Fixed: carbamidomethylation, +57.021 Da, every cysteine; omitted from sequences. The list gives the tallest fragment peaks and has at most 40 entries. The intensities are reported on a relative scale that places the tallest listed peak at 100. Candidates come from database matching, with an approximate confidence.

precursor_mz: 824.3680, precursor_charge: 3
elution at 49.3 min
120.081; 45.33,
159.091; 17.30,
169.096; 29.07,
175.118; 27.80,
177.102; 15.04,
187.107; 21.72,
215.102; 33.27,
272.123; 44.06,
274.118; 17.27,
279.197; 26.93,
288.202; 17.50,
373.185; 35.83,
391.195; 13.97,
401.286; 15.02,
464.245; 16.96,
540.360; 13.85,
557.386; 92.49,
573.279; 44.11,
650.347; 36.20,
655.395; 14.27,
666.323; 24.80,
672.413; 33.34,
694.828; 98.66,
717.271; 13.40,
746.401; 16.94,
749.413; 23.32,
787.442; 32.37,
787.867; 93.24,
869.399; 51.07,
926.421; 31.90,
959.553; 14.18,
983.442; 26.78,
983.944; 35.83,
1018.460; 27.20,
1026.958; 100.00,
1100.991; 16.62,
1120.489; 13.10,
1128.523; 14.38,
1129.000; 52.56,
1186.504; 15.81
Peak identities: 1026.958: y(17) 2+ | 694.828: y(12) 2+ | 787.867: y(13) 2+ | 557.386: y(4) | 1129.000: y(19) 2+ | 869.399: y(14) 2+ | 120.081: F immonium | 573.279: y(10) 2+ | 272.123: b(3) | 983.944: y(16) 2+ M+1 | 672.413: y(5) | 215.102: b(2) | 787.442: y(6) | 926.421: y(15) 2+ | 175.118: y(1) | 279.197: y(4) 2+ | 983.442: y(16) 2+ | 666.323: y(11) 2+ | 187.107: a(2) | 288.202: y(2) | 159.091: W immonium | 1128.523: y(10)-NH3 | 540.360: y(4)-NH3 | 1120.489: y(19)-NH3 2+
Possible peptides:
- VN[Deamidated]GFSNNYWGWGGEDDDLRLR (99%)
Monoisotopic mass: 2470.0938 Da; Precursor mass error: -4.7 ppm; Matched intensity: 76%; Bonds covered: 15 of 20; Organism: Homo sapiens; Neutral mass: 2470.082 Da; Order not fixed by the main ion series: V1-N2, G12-D15, L18-R19

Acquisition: Species of origin: Homo sapiens. The proteins underwent trypsin digestion. These are HCD spectra.